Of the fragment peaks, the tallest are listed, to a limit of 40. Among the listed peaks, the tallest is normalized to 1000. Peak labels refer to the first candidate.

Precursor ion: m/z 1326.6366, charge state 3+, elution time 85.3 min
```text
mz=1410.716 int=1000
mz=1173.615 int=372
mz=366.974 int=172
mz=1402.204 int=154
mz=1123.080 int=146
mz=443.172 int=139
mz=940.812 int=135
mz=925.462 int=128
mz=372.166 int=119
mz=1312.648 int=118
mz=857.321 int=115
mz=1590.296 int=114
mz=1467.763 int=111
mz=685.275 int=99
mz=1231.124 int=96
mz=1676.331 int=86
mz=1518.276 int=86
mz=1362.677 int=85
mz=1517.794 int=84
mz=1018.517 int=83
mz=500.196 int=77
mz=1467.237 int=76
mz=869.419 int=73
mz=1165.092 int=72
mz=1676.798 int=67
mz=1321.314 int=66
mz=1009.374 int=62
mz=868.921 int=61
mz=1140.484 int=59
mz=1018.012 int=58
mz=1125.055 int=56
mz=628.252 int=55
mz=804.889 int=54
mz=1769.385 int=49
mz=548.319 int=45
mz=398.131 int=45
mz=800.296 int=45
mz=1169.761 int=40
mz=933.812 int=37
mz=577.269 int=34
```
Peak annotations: int(WGQ) = 372.166; b(3) = 443.172; b(4) = 500.196; y(4) = 548.319; b(5) = 628.252; b(6) = 685.275; b(7) = 800.296; y(12) 2+ = 804.889; b(8) = 857.321; y(14) 2+ = 868.921; y(14) 2+ isotope = 869.419; y(15) 2+ = 925.462; y(17) 2+ = 1018.012; y(17) 2+ isotope = 1018.517; y(19) 2+ = 1123.080; b(11)-H2O = 1140.484; y(20)-NH3 2+ = 1165.092; y(20) 2+ = 1173.615; y(21) 2+ = 1231.124; y(22) 2+ = 1312.648; y(24)-NH3 2+ = 1402.204; y(24) 2+ = 1410.716; y(25) 2+ = 1467.237; y(26) 2+ = 1517.794
Candidate: C(pyrocam)IWGQGDGSTIPVYDTPIGKLGAAIC(cam)WENRMPLYR
Match probability: 35%
Other candidates: C(pyrocam)IWGQGDGSTIPVYDTPIGKIGAAIC(cam)WENRMPLYR (prob. 35%)
These differ only by I and L, which have the same mass.
Measured neutral mass: 3976.888 Da

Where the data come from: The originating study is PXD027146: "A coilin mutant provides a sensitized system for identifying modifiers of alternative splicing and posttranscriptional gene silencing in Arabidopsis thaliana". Derived from Arabidopsis thaliana. Sample conditions: strain: Col-0; material: seedlings; time: 2 weeks old. Digestion protease: trypsin. Setup: Q Exactive, HCD.